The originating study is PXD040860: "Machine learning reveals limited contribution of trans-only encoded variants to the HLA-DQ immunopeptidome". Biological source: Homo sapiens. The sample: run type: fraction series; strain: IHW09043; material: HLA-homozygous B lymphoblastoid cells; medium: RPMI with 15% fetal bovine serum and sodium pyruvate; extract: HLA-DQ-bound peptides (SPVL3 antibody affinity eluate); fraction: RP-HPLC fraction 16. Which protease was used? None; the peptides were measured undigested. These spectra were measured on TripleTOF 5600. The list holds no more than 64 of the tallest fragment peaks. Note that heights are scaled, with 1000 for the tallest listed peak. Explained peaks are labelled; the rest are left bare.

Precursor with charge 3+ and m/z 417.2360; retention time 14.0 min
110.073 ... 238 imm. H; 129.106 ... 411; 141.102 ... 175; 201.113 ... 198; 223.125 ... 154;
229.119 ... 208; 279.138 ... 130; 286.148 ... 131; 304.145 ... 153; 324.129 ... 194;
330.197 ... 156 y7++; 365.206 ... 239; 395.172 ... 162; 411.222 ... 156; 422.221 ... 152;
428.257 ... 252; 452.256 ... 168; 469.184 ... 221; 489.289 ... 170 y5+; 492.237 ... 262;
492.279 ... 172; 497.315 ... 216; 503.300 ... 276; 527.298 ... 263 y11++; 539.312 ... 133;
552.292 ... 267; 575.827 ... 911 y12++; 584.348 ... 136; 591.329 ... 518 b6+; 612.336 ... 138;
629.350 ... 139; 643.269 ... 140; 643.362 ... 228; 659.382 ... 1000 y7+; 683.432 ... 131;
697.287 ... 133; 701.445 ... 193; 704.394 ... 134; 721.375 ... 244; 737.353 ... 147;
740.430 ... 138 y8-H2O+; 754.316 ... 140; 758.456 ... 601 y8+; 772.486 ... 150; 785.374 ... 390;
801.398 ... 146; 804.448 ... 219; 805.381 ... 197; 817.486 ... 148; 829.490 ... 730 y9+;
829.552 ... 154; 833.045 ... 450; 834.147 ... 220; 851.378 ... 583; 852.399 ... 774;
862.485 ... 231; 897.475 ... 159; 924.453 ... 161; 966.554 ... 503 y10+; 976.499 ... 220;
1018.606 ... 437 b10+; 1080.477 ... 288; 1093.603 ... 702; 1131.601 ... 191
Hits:
1) VPSHAVVARTVGG (probable)
Molecular formula: C54H92N18O16
Monoisotopic mass: 1248.6939 Da
Mass error: -6.2 ppm
Cleavages seen: 8 of 12
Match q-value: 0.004
Species: Bos taurus
Observed mass: 1248.686 Da